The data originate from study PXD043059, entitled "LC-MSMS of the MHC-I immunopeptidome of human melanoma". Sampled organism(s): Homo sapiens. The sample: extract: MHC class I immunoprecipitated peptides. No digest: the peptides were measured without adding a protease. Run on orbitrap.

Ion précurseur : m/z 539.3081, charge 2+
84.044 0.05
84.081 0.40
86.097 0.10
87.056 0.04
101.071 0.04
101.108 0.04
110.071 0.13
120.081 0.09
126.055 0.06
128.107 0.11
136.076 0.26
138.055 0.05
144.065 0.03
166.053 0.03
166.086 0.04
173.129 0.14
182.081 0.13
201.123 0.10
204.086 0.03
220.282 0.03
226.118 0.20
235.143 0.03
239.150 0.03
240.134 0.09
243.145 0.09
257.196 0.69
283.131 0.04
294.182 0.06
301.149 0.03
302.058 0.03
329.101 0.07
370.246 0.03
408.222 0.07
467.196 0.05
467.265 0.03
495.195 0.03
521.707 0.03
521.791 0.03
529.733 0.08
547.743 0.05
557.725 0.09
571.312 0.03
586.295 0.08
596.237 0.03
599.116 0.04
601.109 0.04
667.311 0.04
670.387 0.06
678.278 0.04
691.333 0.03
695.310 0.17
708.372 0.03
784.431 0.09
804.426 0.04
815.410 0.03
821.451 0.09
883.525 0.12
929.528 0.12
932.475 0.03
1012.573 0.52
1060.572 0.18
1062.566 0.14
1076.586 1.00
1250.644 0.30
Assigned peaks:
  166.086 y1
  294.182 y2
  408.222 y3
  708.372 y6
  821.451 y7
  370.246 b3
  571.312 b5
  670.387 b6
  784.431 b7
  691.333 y6-NH3
  804.426 y7-NH3
  932.475 y8-NH3
  239.150 b2-H2O
  240.134 b2-NH3
  467.265 b4-NH3
  101.108 a1
  84.044 imm. Q-NH3
  84.081 imm. K-NH3
  86.097 imm. L/I
  87.056 imm. N
  101.071 imm. Q
  120.081 imm. F
Proposed sequence: KQINSVNKF 0.90
PTMs: none; Monoisotopic mass: 1076.5978 Da; Error: +3.5 ppm; Explained intensity: 22%; Cleavages seen: 6 of 8; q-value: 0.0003; Residues whose order the peaks leave open: K1-Q2, N4-S5